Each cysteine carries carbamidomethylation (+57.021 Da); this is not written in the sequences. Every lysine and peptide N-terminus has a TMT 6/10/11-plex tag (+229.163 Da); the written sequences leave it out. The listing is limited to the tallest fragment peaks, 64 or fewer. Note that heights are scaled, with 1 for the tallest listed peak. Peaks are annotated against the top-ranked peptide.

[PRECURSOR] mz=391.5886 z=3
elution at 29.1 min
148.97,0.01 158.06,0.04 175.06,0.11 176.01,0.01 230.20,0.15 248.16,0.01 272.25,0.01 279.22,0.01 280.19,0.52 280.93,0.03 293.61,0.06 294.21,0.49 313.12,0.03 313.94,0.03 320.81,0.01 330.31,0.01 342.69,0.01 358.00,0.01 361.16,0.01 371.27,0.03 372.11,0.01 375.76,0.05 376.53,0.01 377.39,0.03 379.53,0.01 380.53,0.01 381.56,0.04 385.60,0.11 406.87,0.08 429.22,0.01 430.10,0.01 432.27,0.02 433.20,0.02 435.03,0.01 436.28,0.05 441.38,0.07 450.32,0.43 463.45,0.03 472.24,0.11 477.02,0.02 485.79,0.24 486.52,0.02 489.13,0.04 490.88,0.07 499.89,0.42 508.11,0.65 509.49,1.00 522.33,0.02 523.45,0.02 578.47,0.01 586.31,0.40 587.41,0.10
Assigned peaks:
158.06,y1-NH3
175.06,y1
293.61,y6 2+
371.27,b3 2+
385.60,prec-H2O 3+
406.87,b4 2+
450.32,b5 2+
472.24,y5-NH3
489.13,y5
499.89,b6 2+
586.31,y6
Assignment: KPGASVR
Reliability: secure
Alternative assignments: none found
Mods: only the fixed ones
Molecular formula: C46[13C]8H95N13[15N]2O13
Calculated mass: 1171.7443 Da
Mass error: -0.3 ppm
Bond coverage: 6 of 6
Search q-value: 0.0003
Organism: Homo sapiens
Observed mass: 1171.744 Da

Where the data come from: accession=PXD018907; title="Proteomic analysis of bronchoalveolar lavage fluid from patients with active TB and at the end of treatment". The sample under study is from Homo sapiens. Experimental condition: material: bronchoalveolar lavage fluid supernatant; mixed groups: active TB pretreatment and end of treatment in one TMT set; extract: albumin and IgG depleted, C18 StageTip fractionated peptides; fraction: fraction 7. The proteins were cleaved with trypsin. The peptide ions were fragmented by CID; the mass spectrometer was Orbitrap Fusion Lumos. Low-resolution MS/MS; allow 0.5 m/z on fragment masses.